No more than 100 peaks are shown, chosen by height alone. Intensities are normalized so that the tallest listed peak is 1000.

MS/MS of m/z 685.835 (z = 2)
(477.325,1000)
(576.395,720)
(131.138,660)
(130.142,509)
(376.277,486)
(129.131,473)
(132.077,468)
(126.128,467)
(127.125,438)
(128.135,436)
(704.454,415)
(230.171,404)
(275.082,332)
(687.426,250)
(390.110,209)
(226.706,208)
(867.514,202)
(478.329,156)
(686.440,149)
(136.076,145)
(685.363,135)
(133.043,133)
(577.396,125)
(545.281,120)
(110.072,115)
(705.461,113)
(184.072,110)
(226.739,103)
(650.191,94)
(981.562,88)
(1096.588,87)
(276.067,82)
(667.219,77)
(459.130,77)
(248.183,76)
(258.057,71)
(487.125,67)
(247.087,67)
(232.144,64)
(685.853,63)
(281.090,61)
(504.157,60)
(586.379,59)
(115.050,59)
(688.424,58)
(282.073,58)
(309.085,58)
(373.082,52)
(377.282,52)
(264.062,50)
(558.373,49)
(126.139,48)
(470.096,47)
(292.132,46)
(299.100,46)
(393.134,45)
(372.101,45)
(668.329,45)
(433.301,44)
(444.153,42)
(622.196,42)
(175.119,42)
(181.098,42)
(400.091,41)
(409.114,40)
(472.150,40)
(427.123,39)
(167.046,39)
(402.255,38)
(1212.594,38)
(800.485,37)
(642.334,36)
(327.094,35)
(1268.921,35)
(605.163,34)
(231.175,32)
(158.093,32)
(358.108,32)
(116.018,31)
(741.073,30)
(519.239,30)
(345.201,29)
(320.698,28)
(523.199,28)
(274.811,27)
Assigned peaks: 126.128 = tag reporter, 127.125 = tag reporter, 128.135 = tag reporter, 129.131 = tag reporter, 130.142 = tag reporter, 131.138 = tag reporter, 133.043 = imm. C(cam), 136.076 = imm. Y, 230.171 = cleaved tag, 231.175 = cleaved tag isotope, 247.087 = a2, 258.057 = b2-NH3, 275.082 = b2, 276.067 = C(cam)D internal, 292.132 = YQ internal, 372.101 = b3-H2O, 373.082 = b3-NH3, 376.277 = y1, 377.282 = y1 isotope, 390.110 = b3, 477.325 = y2, 478.329 = y2 isotope, 487.125 = b4-NH3, 504.157 = b4, 576.395 = y3, 577.396 = y3 isotope, 650.191 = b5-NH3, 667.219 = b5, 686.440 = y4-H2O, 704.454 = y4, 705.461 = y4 isotope, 867.514 = y5, 981.562 = y6, 1096.588 = y7
Best match: NC(cam)DNYQVTK(tmt) (0.90)
Formula: C54[13C]4H92N15[15N]O20S; Calculated monoisotopic mass: 1369.6499 Da; Bonds covered: 7 of 8; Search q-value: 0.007; Precursor neutral mass: 1369.655 Da

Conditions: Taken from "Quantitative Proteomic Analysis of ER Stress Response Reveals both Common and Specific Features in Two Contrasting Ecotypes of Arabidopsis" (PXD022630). Sample from Arabidopsis thaliana. Sample conditions: material: whole seedlings. For digestion, trypsin was used. Run on Q Exactive, fragmented with HCD.